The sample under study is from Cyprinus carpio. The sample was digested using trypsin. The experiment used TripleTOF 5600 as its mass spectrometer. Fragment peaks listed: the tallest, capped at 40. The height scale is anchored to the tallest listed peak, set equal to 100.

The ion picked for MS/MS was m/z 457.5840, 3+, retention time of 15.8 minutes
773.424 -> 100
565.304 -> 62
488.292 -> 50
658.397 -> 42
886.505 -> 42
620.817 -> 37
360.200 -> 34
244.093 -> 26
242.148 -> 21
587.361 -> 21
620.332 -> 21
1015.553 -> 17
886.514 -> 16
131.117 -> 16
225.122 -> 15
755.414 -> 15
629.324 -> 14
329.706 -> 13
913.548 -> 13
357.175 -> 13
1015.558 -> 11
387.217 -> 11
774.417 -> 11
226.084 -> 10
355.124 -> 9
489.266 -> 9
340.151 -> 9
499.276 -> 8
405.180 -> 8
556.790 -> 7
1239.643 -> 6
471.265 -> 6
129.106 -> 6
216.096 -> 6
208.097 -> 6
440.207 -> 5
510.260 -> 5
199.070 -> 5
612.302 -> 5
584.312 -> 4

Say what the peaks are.
773.42 y7, 565.30 y10²⁺, 488.29 y4, 658.40 y6, 620.82 y11-NH3²⁺, 360.20 y3, 244.09 internal NE, 242.15 b2, 587.36 y5, 620.33 y11-H2O²⁺, 1015.55 y9, 886.51 y8, 225.12 b2-NH3, 755.41 y7-H2O, 629.32 y11²⁺, 329.71 y6²⁺, 357.18 internal NEI, 387.22 y7²⁺, 226.08 internal NE-H2O, 499.28 y9-H2O²⁺, 556.79 y10-NH3²⁺, 1239.64 y11-H2O, 471.27 y4-NH3, 216.10 internal NE-CO

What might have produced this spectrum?
#1 LQNEIDAVKGQR (99%)

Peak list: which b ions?
b2.

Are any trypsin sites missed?
Missed sites: 1, after K9.

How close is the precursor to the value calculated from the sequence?
Referenced to the computed m/z of 457.5844, the error is -0.9 ppm.